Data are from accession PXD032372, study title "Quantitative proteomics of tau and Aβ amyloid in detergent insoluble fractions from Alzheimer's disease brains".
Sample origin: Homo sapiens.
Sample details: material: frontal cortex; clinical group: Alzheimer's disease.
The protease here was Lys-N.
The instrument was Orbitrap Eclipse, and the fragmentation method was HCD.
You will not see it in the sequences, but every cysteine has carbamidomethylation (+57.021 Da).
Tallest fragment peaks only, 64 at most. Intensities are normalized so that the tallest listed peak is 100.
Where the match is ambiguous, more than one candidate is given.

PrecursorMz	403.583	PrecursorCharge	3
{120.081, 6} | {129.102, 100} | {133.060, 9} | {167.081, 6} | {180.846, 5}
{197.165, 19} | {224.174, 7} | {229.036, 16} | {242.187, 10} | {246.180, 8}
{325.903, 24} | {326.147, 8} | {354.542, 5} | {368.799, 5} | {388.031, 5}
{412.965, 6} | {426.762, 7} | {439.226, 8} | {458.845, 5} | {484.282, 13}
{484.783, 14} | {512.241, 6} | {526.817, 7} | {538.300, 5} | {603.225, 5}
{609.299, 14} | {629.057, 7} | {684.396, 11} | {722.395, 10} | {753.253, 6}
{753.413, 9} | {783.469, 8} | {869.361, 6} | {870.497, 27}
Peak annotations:
* 246.180 = y_2 +KV
* 684.396 = y_6
* 783.469 = y_7 +V
* 870.497 = y_8 +S
* 484.282 = y_9(2+) +P
* 242.187 = b_2 +KI
* 224.174 = b_2-18
* 326.147 = STH internal
* 439.226 = STHI internal
* 609.299 = PSVSTH internal
* 484.783 = y_9(2+) iso1
Match: KIPSVSTHIKV - very strong, 99%
Modifications: none
Explained intensity: 31%
Bond coverage: 5 of 10
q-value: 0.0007
Organism: Homo sapiens